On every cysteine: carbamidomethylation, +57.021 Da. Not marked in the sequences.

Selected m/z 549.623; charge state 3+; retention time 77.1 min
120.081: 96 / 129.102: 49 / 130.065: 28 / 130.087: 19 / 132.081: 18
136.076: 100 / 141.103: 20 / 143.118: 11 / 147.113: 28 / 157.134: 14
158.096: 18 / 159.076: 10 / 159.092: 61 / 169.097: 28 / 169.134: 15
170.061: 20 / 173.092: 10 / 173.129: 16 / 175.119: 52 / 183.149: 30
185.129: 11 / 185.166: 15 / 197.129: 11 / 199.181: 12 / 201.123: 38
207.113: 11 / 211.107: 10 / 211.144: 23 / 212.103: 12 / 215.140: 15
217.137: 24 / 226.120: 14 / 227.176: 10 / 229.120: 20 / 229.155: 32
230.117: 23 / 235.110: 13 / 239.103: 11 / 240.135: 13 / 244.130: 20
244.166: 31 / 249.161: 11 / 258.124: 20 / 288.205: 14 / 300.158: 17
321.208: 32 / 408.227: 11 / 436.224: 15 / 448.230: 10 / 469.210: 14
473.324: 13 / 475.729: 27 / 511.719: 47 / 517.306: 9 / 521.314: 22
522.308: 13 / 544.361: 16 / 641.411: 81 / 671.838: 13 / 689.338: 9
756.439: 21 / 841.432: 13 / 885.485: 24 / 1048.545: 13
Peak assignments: {"y1": 175.119, "y4": 473.324, "y5": 544.361, "y6": 641.411, "y6²⁺": 321.208, "y7": 756.439, "y8": 885.485, "y9": 1048.545, "b2": 258.124, "int PAA": 240.135, "int ALD": 300.158, "Imm-Y": 136.076, "Imm-W": 159.092}
Top candidate: WALDLYEDPAAVKR
How sure: secure, 99%
Alternative assignments: none in contention
Mods: none | Elemental formula: C76H115N19O22 | Matched intensity: 31% | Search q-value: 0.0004 | Source protein: Clathrin heavy chain (CHC1, A0ABP0BCQ6) | Location: 628-641 | Residues whose order the peaks leave open: W1-A2, L3-L5, A11-K13

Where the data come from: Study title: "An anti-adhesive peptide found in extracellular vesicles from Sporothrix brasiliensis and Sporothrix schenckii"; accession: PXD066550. This one is from Sporothrix sp. Proteins were cut into peptides with trypsin. Measured on Orbitrap Exploris 480 (HCD).